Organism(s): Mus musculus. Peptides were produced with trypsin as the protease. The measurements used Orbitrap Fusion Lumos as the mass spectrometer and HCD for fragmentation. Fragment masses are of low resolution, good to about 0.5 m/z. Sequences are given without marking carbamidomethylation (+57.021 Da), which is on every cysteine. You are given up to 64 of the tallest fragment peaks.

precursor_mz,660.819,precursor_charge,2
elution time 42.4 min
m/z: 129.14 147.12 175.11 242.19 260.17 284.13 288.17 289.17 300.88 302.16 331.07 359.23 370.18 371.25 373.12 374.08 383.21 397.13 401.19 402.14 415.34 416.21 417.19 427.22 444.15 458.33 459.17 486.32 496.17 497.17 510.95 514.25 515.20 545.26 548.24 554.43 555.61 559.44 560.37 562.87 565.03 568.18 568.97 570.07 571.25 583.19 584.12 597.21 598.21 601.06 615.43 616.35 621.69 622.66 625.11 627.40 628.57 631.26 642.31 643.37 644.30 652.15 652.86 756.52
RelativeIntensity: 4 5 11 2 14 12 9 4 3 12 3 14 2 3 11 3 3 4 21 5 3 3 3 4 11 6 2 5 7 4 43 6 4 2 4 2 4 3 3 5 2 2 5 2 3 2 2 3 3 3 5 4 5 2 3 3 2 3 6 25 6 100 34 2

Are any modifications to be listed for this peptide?
No, none.

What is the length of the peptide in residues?
11 residues long.

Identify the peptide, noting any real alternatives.
QGDSCESIIRR
Match confidence: secure

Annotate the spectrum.
175.11 = y1 +R, 331.07 = y2 +R, 444.15 = y3 +I, 510.95 = y8++, 300.88 = b3 +QGD, 427.22 = y3-NH3, 284.13 = b3-NH3, 370.18 = b4-H2O, 652.15 = p-H2O++

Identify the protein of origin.
Leucine--tRNA ligase, cytoplasmic (Lars1, Q8BMJ2), residues 1091 to 1101.